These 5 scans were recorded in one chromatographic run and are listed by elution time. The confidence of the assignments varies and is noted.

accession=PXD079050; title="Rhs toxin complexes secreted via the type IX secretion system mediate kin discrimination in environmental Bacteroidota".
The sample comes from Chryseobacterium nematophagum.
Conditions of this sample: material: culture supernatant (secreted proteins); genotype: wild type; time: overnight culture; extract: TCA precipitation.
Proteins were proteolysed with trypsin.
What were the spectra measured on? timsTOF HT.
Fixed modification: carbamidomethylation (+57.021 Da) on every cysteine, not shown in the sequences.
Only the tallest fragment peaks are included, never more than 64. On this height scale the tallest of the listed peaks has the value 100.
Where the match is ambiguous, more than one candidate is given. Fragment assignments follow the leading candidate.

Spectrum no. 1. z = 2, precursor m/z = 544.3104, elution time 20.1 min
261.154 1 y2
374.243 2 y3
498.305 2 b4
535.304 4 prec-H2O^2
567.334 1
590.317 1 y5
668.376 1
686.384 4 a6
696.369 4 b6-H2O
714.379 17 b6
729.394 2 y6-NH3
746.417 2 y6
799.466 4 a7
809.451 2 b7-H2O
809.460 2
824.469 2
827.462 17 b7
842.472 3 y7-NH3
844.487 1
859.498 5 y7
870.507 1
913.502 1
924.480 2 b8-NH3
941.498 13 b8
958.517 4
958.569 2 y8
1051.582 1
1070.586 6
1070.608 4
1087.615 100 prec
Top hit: EVLRSEINK
P(correct): 99%
Precursor error: +2.7 ppm

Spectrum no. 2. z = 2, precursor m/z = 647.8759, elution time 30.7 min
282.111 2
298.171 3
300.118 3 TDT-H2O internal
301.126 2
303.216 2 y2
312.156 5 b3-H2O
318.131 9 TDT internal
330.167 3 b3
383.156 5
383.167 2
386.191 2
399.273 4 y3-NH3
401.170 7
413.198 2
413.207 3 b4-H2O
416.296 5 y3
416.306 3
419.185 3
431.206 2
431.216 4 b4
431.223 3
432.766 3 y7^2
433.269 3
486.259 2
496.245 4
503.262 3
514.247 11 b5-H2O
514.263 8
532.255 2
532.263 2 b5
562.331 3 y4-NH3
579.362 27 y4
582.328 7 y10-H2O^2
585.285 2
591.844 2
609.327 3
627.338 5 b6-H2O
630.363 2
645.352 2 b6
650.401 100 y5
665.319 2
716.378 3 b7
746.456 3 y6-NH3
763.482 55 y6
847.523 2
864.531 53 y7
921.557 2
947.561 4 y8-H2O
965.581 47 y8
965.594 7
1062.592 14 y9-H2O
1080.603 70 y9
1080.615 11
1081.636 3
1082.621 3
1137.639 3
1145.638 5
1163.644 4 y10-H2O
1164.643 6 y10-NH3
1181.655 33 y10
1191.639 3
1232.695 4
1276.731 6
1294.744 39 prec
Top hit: ITDTTIAYLKR
P(correct): 99%
Precursor error: +6.2 ppm

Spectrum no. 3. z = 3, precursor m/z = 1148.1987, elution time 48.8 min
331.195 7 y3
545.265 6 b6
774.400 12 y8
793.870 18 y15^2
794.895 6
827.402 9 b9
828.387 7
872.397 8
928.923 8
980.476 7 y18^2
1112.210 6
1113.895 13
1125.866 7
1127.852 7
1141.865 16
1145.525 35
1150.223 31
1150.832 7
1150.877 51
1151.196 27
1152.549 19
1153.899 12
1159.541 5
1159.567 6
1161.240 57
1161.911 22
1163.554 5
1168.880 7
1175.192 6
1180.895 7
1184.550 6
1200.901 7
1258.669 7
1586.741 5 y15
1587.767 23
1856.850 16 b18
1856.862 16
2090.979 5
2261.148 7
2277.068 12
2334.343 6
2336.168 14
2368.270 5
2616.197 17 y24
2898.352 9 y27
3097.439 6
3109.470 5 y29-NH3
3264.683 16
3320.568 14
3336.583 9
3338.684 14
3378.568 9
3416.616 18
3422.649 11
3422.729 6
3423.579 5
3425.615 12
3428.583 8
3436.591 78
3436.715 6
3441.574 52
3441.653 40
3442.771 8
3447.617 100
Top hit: GTGTDLGPQPGWNDSPYIPDNSWNVGSEAVPSK
P(correct): 60%

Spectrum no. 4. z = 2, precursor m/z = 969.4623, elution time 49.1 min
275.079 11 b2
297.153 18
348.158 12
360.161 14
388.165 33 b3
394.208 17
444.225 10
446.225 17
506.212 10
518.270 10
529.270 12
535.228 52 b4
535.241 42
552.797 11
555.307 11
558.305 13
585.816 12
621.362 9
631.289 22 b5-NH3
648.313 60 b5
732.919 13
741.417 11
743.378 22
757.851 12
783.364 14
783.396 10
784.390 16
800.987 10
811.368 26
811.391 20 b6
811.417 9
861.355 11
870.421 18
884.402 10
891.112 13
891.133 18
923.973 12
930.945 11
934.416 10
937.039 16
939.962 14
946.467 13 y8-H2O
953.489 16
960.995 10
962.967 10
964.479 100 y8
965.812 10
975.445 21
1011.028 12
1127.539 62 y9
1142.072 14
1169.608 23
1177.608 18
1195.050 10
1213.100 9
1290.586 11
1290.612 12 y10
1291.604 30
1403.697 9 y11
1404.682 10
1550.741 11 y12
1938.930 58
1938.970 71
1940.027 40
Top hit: NCLFIYYPDQNYLSK
P(correct): 90%
Precursor error: +3.7 ppm

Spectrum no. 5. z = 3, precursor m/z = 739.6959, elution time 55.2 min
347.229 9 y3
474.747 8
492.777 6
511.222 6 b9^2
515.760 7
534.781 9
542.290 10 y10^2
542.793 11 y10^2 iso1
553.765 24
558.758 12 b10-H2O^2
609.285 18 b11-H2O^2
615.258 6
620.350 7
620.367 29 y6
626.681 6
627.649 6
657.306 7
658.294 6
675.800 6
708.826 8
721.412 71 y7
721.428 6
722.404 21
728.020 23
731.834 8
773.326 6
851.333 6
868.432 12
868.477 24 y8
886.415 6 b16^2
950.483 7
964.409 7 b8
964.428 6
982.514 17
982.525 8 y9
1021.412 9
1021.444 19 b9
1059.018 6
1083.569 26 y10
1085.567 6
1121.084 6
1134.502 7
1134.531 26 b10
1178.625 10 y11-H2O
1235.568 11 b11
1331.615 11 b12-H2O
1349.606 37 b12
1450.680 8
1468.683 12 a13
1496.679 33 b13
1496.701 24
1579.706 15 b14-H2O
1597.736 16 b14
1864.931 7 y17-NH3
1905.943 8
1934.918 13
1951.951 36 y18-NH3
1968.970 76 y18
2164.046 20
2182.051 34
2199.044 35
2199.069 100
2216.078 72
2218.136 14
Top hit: TFSFDHQTGITNFTSSVSLK
P(correct): 99%
Precursor error: -4.1 ppm